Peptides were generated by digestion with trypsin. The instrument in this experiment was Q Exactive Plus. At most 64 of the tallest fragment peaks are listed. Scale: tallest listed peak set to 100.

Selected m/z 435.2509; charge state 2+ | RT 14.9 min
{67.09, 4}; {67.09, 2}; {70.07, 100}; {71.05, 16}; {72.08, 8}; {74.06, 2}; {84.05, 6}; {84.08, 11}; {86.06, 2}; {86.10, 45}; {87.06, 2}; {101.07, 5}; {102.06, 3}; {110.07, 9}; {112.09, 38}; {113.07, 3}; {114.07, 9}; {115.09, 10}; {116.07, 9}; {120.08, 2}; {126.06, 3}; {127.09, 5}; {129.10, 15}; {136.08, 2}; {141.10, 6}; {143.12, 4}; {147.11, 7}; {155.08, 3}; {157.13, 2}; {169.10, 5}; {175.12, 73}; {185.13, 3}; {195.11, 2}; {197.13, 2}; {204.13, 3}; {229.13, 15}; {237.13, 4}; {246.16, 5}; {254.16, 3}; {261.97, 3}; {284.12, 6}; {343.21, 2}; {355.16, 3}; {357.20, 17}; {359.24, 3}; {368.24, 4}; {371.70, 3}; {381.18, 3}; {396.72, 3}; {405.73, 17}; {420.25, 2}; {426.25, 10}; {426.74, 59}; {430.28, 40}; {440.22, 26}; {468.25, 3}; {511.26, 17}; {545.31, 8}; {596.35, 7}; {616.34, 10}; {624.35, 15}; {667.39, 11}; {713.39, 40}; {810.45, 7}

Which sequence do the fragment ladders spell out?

Charge 2+ and m/z 435.2509 put the neutral mass of the precursor at 868.487 Da.

y series, C-terminal end first, starting from the mass of water plus a proton (19.018):
y1 175.12: +156.10 = R
y2 246.16: +71.04 = A
y3 359.24: +113.08 = L/I
y4 430.28: +71.04 = A
y5 545.31: +115.03 = D
y6 616.34: +71.03 = A
y7 713.39: +97.05 = P
MH+ minus the last y ion: 156.10 = R

Series: b; read from: N-terminus; start: a proton (1.007):
b2 254.16: +253.15 = perhaps P + R (order unknown)
b(n) 440.22: +186.06 = perhaps W, or A + D, or E + G (order unknown)
b(n) 511.26: +71.04 = A
b(n) 624.35: +113.09 = L/I
(MH+ - H2O) less the final b ion: 227.13 = perhaps A + R, or L/I + N, or Q + V (order unknown)

RPADALAR, calculated mass 868.488 Da, is the peptide that was matched. Note that the steps do not separate L from I.

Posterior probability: 99%
Peak annotations:
Imm-P	70.07
Imm-L/I	86.10
Imm-R-NH3	112.09
PA-CO internal	141.10
AL-CO internal	157.13
PA internal	169.10
y1	175.12
AL internal	185.13
y2-NH3	229.13
b2-NH3	237.13
y2	246.16
b2	254.16
PAD internal	284.12
PADA internal	355.16
y7^2+	357.20
y3	359.24
prec-H2O^2+	426.25
prec-NH3^2+	426.74
y4	430.28
b4	440.22
PADAL internal	468.25
b5	511.26
y5	545.31
a6	596.35
y6	616.34
b6	624.35
y7	713.39